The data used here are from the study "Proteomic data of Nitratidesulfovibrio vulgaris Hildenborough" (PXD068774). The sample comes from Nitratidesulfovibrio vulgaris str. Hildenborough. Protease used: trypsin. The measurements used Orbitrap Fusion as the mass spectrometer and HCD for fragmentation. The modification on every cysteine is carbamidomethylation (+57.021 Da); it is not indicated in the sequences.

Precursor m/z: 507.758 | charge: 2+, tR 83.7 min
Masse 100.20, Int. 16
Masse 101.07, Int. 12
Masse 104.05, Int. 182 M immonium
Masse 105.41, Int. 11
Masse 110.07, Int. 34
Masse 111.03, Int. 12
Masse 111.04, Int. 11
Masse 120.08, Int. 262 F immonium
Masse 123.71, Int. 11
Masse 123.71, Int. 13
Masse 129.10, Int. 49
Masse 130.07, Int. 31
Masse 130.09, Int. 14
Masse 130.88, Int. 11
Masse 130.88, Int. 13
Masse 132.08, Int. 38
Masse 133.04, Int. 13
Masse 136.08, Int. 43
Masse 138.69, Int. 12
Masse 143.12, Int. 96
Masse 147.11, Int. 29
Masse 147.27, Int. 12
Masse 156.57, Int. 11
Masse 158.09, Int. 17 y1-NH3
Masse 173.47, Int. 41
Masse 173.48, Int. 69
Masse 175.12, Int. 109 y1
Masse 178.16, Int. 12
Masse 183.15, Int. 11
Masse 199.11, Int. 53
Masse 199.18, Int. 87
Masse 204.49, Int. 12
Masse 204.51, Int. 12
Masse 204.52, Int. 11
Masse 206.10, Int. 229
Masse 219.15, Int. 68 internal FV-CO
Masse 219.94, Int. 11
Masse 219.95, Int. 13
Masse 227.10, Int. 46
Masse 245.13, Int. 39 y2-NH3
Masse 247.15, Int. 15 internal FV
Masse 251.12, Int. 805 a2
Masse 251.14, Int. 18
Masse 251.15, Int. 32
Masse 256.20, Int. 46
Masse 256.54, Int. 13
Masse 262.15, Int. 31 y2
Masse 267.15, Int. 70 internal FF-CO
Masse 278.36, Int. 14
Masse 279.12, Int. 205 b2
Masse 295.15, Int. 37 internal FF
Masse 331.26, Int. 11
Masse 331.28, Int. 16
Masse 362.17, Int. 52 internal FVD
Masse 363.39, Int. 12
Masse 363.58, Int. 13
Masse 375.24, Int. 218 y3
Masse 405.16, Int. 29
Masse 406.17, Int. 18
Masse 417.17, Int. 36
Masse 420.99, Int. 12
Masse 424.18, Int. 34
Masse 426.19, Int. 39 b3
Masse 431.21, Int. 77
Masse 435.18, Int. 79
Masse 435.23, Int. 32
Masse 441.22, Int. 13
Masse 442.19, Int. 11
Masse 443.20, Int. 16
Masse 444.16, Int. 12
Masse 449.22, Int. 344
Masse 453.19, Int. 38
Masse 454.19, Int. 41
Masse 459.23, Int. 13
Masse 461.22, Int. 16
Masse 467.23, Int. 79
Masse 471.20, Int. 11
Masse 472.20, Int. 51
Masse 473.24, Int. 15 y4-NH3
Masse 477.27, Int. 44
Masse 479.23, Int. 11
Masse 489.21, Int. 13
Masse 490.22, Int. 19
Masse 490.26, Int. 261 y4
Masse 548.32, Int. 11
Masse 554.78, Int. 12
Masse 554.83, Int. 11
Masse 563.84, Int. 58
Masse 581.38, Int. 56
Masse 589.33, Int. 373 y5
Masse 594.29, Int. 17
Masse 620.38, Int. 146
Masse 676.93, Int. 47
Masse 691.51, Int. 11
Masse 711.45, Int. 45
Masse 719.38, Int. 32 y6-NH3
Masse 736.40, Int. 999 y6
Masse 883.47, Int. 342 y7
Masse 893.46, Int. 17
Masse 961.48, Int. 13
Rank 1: MFFVDLSR
Estimated probability: 99%
Mods: none
Molecular formula: C47H71N11O12S
Intensity explained: 60%
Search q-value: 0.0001
Observed mass: 1013.501 Da
Order taken from the database: none